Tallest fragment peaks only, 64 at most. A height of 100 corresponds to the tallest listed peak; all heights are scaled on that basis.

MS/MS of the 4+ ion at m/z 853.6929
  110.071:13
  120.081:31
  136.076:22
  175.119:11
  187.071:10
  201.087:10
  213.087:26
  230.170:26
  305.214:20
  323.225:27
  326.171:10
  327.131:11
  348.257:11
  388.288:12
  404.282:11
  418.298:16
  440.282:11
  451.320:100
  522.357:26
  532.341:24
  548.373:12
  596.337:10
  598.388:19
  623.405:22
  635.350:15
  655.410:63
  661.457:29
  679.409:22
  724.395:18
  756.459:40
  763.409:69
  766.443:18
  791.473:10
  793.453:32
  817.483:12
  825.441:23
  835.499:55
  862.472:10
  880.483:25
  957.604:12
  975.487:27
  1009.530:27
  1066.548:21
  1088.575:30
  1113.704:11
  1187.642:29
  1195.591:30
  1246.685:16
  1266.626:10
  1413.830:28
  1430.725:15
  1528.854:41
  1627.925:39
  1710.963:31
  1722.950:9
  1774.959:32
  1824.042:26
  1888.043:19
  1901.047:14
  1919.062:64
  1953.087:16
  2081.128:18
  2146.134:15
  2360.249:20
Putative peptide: [TMTpro]-LNFNSEGEAEELM[Oxidation]VDNWRPAQPLK[TMTpro]
P(correct): 0.99
Cleavages seen: 18 of 23 | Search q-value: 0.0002 | Precursor neutral mass: 3410.742 Da | Order taken from the database: N16-W17, P19-Q21, P22-L23
Explained peaks:
ion	m/z
imm. F	120.081
cleaved tag	305.214
b1	418.298
y1	451.320
b2	532.341
y3	661.457
b3	679.409
b4	793.453
b5-H2O	862.472
b5	880.483
y6	957.604
b6	1009.530
b7	1066.548
y7	1113.704
b8	1195.591
b9	1266.626
y9	1413.830
y10	1528.854
y11	1627.925
y12-CH4SO	1710.963
y12	1774.959
y13-CH4SO	1824.042
y13	1888.043
y14-CH4SO	1953.087
y15	2146.134

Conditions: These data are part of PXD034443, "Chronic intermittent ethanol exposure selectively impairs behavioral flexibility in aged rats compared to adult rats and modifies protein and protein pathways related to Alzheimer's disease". The analysed material came from Rattus norvegicus. Experimental condition: material: hippocampus; time: young adult (8 weeks old at start); tmt mix: ethanol gavage and water gavage rats; fraction: 24. The protein sample was treated with trypsin for digestion. The mass spectrometer was Q Exactive HF.